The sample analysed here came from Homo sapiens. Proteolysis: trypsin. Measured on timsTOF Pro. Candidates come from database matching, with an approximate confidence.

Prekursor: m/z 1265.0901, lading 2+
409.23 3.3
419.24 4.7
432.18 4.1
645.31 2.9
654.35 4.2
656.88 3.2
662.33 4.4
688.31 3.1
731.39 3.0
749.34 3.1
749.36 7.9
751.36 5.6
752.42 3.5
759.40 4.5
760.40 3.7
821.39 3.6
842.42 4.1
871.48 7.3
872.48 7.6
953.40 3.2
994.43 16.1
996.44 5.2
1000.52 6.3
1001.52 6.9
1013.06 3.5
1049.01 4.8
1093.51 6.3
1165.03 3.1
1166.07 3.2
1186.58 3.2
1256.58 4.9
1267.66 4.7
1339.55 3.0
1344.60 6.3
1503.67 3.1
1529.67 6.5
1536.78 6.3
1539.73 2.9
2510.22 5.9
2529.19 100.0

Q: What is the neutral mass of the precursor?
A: The m/z less the proton mass (1.00728), all multiplied by 2, is 2528.166 Da.

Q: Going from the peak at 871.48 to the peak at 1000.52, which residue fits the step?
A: Gap of 129.04 observed, consistent with residue mass 129.04 for glutamate (E).

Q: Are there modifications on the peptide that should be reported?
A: Yes, the peptide has propionamide on C15.

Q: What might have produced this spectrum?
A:
1. VTSLDELLEGESYVC[Propionamide]ASNEPFR (prob. 99%)

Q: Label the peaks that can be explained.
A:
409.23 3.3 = ?
419.24 4.7 = y3
432.18 4.1 = ?
645.31 2.9 = b6
654.35 4.2 = ?
656.88 3.2 = ?
662.33 4.4 = y5
688.31 3.1 = ?
731.39 3.0 = ?
749.34 3.1 = ?
749.36 7.9 = y6
751.36 5.6 = ?
752.42 3.5 = ?
759.40 4.5 = ?
760.40 3.7 = ?
821.39 3.6 = ?
842.42 4.1 = ?
871.48 7.3 = b8
872.48 7.6 = ?
953.40 3.2 = ?
994.43 16.1 = y8
996.44 5.2 = ?
1000.52 6.3 = b9
1001.52 6.9 = b9 isotope
1013.06 3.5 = ?
1049.01 4.8 = ?
1093.51 6.3 = y9
1165.03 3.1 = y20(2+)
1166.07 3.2 = ?
1186.58 3.2 = b11
1256.58 4.9 = y10
1267.66 4.7 = ?
1339.55 3.0 = ?
1344.60 6.3 = ?
1503.67 3.1 = ?
1529.67 6.5 = y13
1536.78 6.3 = ?
1539.73 2.9 = ?
2510.22 5.9 = ?
2529.19 100.0 = precursor